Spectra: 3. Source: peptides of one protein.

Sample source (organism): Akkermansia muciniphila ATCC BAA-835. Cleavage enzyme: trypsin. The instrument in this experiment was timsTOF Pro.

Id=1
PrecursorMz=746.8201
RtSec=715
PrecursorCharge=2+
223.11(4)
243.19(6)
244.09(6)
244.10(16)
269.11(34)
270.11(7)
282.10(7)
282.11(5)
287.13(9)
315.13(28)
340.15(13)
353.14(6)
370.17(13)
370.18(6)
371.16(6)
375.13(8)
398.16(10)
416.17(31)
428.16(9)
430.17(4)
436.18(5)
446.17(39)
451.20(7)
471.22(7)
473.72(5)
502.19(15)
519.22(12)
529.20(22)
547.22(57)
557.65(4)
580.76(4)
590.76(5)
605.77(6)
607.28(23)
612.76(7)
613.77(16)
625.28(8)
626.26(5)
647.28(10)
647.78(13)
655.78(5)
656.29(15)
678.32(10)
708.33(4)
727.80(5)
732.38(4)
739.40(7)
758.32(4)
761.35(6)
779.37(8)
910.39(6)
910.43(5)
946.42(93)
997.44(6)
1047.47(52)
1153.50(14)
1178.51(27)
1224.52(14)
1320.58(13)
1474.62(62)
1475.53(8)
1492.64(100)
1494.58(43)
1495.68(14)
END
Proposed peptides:
* GDAAMTPSHEGVASY (confident, 99%)
Ion assignments: b3+ at 244.10; y2+ at 269.11; b4+ at 315.13; y3+ at 340.15; b5-H2O+ at 428.16; b5+ at 446.17; PSHE internal at 451.20; y9++ at 473.72; a6+ at 519.22; b6-H2O+ at 529.20; b6+ at 547.22; y11-H2O++ at 580.76; PSHEGV internal at 607.28; b13++ at 612.76; y6+ at 625.28; b7-H2O+ at 626.26; b14-H2O++ at 647.28; b14-H2O++ isotope at 647.78; b14++ at 656.29; y9+ at 946.42; y10+ at 1047.47; b12+ at 1153.50; y11+ at 1178.51; b13+ at 1224.52; y13+ at 1320.58; precursor+ at 1492.64

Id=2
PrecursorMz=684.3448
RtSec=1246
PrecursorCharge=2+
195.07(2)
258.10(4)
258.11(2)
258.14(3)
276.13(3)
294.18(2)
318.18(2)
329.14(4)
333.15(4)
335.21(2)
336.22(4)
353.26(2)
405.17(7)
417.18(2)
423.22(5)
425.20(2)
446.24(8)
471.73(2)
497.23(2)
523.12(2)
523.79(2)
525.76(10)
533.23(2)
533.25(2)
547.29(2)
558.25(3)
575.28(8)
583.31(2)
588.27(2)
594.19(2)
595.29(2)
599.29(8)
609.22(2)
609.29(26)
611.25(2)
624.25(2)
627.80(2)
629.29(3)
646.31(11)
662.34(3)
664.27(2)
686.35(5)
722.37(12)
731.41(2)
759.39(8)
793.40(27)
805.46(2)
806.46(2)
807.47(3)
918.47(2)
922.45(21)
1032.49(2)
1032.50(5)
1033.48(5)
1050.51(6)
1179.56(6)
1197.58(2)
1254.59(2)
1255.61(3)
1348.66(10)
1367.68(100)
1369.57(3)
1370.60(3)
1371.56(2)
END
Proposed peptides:
* IGFQEALGEFEK (confident, 99%)
Ion assignments: QE internal at 258.10; y2-H2O+ at 258.14; FQ internal at 276.13; b3+ at 318.18; QEA internal at 329.14; GFQ internal at 333.15; FQE internal at 405.17; y3+ at 423.22; b4+ at 446.24; y9++ at 525.76; b5-NH3+ at 558.25; b5+ at 575.28; y10++ at 599.29; y5+ at 609.29; y11++ at 627.80; b6-NH3+ at 629.29; b6+ at 646.31; y6+ at 722.37; b7+ at 759.39; y7+ at 793.40; y8+ at 922.45; y9-H2O+ at 1032.50; y9-NH3+ at 1033.48; y9+ at 1050.51; y10-H2O+ at 1179.56; y10+ at 1197.58; y11+ at 1254.59; precursor+ at 1367.68

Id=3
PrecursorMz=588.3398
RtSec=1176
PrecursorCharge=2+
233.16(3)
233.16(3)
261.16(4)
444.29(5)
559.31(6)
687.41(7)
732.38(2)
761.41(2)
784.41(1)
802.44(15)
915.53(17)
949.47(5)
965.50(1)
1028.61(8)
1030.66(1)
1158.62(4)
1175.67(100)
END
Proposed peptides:
* FLIDKDGIVR (confident, 99%)
Ion assignments: a2+ at 233.16; b2+ at 261.16; y4+ at 444.29; y5+ at 559.31; y6+ at 687.41; b6+ at 732.38; y7+ at 802.44; y8+ at 915.53; y9+ at 1028.61; precursor+ at 1175.67

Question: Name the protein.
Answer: Alkyl hydroperoxide reductase/ Thiol specific antioxidant/ Mal allergen (Amuc_1321, B2UKM2).

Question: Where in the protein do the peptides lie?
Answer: IGFQEALGEFEK (54-65), FLIDKDGIVR (141-150), GDAAMTPSHEGVASY (190-204).

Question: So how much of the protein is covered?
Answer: Coverage by residue: 37 of 207 (18%).